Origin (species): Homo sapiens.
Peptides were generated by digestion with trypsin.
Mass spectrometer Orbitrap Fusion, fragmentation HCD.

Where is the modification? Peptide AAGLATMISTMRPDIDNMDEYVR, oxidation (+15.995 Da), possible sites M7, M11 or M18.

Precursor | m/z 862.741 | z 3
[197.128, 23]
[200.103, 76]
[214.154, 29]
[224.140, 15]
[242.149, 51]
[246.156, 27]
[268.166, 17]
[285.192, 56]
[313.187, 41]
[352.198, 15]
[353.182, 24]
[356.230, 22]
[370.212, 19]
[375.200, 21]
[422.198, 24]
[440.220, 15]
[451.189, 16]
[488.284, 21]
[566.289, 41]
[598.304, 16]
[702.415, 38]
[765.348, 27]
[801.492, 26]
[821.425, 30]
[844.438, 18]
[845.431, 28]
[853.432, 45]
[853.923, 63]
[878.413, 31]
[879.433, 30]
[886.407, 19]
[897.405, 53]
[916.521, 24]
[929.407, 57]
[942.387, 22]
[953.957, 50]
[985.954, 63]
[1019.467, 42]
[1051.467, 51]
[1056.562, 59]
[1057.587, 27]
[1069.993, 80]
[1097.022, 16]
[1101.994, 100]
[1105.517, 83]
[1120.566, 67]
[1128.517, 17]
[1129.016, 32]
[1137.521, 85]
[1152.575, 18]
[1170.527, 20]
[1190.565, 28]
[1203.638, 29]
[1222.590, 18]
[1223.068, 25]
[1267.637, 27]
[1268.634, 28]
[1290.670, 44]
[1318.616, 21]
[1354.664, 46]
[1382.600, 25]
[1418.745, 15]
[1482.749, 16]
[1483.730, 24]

A modification at M18 accounts for y7 at 942.387, y9 at 1170.527 and y11 at 1382.600, whereas one at M11 does not. A modification at M18 accounts for y15^2 at 929.407, y16^2 at 985.954 and y11 at 1382.600, whereas one at M7 does not. The modification is on M18: AAGLATMISTMRPDIDNM[+15.9949]DEYVR.

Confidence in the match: almost certain
Annotation:
566.289	y4
942.387	y7
1170.527	y9
1382.600	y11
929.407	y15^2
985.954	y16^2
1051.467	y17^2
1101.994	y18^2
1137.521	y19^2
1222.590	y21^2
200.103	b3
313.187	b4
897.405	y15-CH4SO^2
953.957	y16-CH4SO^2
1019.467	y17-CH4SO^2
1069.993	y18-CH4SO^2
1105.517	y19-CH4SO^2
1128.517	y19-H2O^2
1129.016	y19-NH3^2
1190.565	y21-CH4SO^2
598.304	b7-H2O
285.192	a4
Likely interfering peptide: QLQSFGM[+15.9949]DVTLLEAR [z=2] - b2 242.149, y2 246.156, y3 375.200, y4 488.284, y6 702.415, y10 1120.566, y11 1267.637, y12 1354.664